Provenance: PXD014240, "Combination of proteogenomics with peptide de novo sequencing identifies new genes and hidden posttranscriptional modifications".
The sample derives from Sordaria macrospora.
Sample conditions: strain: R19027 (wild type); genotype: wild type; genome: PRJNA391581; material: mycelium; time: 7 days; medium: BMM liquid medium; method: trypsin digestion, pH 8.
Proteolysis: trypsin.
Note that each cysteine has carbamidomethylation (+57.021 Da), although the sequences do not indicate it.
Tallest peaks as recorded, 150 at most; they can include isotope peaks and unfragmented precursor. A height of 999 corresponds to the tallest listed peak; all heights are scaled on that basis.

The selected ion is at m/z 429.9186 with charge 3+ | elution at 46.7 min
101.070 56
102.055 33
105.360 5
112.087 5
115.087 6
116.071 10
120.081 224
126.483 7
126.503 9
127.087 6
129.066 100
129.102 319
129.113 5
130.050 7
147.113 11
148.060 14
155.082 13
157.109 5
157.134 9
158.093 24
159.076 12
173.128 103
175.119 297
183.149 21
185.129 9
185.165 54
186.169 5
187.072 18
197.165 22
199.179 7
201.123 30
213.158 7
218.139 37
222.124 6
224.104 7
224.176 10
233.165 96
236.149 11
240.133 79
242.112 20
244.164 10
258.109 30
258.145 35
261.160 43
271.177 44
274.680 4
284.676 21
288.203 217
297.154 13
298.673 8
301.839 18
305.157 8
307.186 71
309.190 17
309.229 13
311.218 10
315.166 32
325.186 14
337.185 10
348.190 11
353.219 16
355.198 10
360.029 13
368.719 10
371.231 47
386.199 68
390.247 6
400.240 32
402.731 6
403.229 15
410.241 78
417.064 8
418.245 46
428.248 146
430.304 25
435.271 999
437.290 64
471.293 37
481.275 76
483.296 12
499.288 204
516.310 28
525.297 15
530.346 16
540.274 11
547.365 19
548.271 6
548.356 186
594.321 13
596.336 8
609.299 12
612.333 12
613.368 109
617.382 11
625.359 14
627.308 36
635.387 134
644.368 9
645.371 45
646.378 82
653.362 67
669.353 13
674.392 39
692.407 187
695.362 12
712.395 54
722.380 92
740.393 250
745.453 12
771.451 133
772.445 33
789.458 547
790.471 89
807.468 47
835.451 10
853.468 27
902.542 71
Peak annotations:
y1 +R 175.119
y2 +L 288.203
y3 +F 435.271
y3++ 218.139
y4 +I 548.356
y4++ 274.680
y5 +S 635.387
y6 +G 692.407
y7 +P 789.458
y8 +L 902.542
b2 +AG 129.066
b3 +E 258.109
b4 +K 386.199
b5 +L 499.288
b6 +P 596.336
b6++ 298.673
b7 +G 653.362
b8 +S 740.393
y1-H2O 157.109
y1-NH3 158.093
y2-NH3 271.177
y3-NH3 418.245
y4-H2O 530.346
y5-H2O 617.382
y5-H2O++ 309.190
y6-H2O 674.392
y7-H2O 771.451
b5-H2O 481.275
b8-H2O 722.380
a2 101.070
a5 471.293
a8 712.395
internal PG-CO 127.087
internal PG 155.082
internal GE-CO 159.076
internal SI-CO 173.128
internal GE 187.072
internal SI 201.123
internal PGS-H2O 224.104
internal IF-CO 233.165
internal EK-H2O 240.133
internal PGS 242.112
internal EK 258.145
internal IF 261.160
internal GEK-H2O 297.154
internal GEK 315.166
internal SIF 348.190
internal EKL-H2O 353.219
internal LPGS 355.198
internal EKL 371.231
internal GEKL 428.248
imm. E 102.055
imm. R-NH3 112.087
imm. F 120.081
imm. R 129.113
Best candidate: AGEKLPGSIFLR [almost certain]
Calculated mass: 1286.7347 Da
Explained intensity: 76%
Backbone bonds with an ion: 10 of 11
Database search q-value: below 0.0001
From protein: Nudix hydrolase domain-containing protein (SMACR_01239, A0A8S8ZHK3)
Species: Sordaria macrospora
Measured neutral mass: 1286.734 Da